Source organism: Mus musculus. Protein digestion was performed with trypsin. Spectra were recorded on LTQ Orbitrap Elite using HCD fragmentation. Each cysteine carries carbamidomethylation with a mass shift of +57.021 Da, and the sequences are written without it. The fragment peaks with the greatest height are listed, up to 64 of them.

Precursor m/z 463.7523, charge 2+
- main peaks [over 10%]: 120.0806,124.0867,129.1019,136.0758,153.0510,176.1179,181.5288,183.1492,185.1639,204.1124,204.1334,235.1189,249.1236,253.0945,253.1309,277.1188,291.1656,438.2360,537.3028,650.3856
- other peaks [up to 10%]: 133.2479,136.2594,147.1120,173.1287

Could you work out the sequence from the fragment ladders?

Precursor neutral mass is 925.490 Da (m/z 463.7523, charge state 2+).

y series | from C-terminus | start H2O + H+ (19.018):
y1 147.1120: +128.0942 = K
y2 204.1334: +57.0214 = G
y3 291.1656: +87.0322 = S
y4 438.2360: +147.0704 = F
y5 537.3028: +99.0668 = V
y6 650.3856: +113.0828 = L/I
Last y -> MH+ (whole peptide): 276.11 = a gap consistent with E + F

Sequence with mass gaps: [gap 276.11]LVFSGK. L is written for L/I.

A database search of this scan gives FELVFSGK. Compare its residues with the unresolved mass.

FE accounts for the 276.11 gap (calc. 276.111).
The peptide's calculated mass is 925.491 Da.

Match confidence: confident, 99%
Peak assignments: 147.11 (y1), 204.13 (y2), 291.17 (y3), 438.24 (y4), 537.30 (y5), 650.39 (y6), 277.12 (b2), 129.10 (y1-H2O), 249.12 (a2), 120.08 (imm F)